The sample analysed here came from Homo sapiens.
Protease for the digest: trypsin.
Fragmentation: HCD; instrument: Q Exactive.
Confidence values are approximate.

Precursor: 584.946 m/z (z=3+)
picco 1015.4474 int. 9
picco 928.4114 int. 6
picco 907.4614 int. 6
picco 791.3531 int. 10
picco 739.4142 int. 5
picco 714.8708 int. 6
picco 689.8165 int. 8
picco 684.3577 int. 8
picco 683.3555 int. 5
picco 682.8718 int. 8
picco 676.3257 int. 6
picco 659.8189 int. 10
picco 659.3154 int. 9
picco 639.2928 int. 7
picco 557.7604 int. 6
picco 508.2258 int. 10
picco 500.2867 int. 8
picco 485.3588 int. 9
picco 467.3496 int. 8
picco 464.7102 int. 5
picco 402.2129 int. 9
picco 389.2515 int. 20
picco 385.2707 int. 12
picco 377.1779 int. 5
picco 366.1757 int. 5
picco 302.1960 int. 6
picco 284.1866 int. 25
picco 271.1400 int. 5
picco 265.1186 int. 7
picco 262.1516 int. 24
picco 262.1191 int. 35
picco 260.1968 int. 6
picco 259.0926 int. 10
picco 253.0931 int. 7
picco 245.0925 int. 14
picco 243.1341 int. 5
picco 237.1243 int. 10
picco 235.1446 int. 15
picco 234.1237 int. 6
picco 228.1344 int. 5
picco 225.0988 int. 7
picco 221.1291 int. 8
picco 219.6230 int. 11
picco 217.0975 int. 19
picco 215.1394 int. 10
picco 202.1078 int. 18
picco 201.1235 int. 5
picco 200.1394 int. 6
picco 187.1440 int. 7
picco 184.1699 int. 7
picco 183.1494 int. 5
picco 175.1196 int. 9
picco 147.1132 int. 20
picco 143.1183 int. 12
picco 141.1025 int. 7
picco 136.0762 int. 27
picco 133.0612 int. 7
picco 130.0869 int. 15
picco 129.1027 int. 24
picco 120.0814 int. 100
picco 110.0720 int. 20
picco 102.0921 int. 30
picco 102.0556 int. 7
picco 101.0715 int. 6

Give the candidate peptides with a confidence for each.
FNLTYVSHDGDDK(+114.04)K (confidence 0.99)

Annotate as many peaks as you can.
| m/z | ion |
|---|---|
| 147.1132 | y1 |
| 389.2515 | y2 |
| 676.3257 | y5 |
| 791.3531 | y6 |
| 928.4114 | y7 |
| 464.7102 | y7++ |
| 1015.4474 | y8 |
| 508.2258 | y8++ |
| 557.7604 | y9++ |
| 639.2928 | y10++ |
| 689.8165 | y11++ |
| 262.1191 | b2 |
| 129.1027 | y1-H2O |
| 130.0869 | y1-NH3 |
| 245.0925 | b2-NH3 |
| 234.1237 | a2 |
| 187.1440 | int LT-CO |
| 200.1394 | int NL-CO |
| 215.1394 | int LT |
| 225.0988 | int SH |
| 228.1344 | int NL |
| 237.1243 | int TY-CO |
| 253.0931 | int HD |
| 265.1186 | int TY |
| 110.0720 | Imm-H |
| 120.0814 | Imm-F |
| 136.0762 | Imm-Y |

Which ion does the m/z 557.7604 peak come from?
m/z 557.7604 is labelled y9++, which refers to the last 9 residues (VSHDGDDKK), charge 2+.

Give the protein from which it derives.
Threonine--tRNA ligase 1, cytoplasmic (TARS1, P26639), residues 571 to 584.